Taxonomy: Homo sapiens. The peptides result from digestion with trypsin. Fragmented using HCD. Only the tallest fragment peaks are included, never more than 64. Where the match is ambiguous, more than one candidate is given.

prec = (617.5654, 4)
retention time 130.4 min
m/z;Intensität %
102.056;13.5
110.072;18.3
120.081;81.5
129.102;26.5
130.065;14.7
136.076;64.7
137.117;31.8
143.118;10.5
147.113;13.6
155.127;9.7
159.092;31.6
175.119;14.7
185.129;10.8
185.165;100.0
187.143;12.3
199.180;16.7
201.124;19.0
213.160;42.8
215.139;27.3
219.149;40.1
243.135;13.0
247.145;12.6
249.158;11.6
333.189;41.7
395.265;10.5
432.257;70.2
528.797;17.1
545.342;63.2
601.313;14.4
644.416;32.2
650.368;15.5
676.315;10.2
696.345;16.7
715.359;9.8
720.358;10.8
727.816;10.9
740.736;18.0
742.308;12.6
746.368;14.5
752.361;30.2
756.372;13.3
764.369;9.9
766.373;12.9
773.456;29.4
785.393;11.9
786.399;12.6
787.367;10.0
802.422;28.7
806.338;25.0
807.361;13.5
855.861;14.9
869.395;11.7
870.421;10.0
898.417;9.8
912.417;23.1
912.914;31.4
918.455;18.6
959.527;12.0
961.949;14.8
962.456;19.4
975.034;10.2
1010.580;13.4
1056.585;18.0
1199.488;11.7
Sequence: IVGGWEC(+57.02)EKHSQPWQ(+0.98)VLVASR (very high)
Modifications: carbamidomethylation on C7 and deamidation on Q15; Precursor mass error: +8.5 ppm; Protein match: Prostate-specific antigen (KLK3, P07288); Position in protein: 25-45; Protein's organism: Homo sapiens; Observed mass: 2466.232 Da; Order taken from the database: G3-Q12, A19-S20
Fragment ions: 175.12 is y1, 333.19 is y3, 432.26 is y4, 545.34 is y5, 644.42 is y6, 773.46 is y7, 959.53 is y8, 1056.59 is y9, 528.80 is y9 2+, 752.36 is y19 3+, 785.39 is y20 3+, 213.16 is b2, 912.42 is b15 2+, 961.95 is b16 2+, 185.17 is a2, 102.06 is imm E, 110.07 is imm H, 159.09 is imm W, 912.91 is b15 2+ isotope, 962.46 is b16 2+ isotope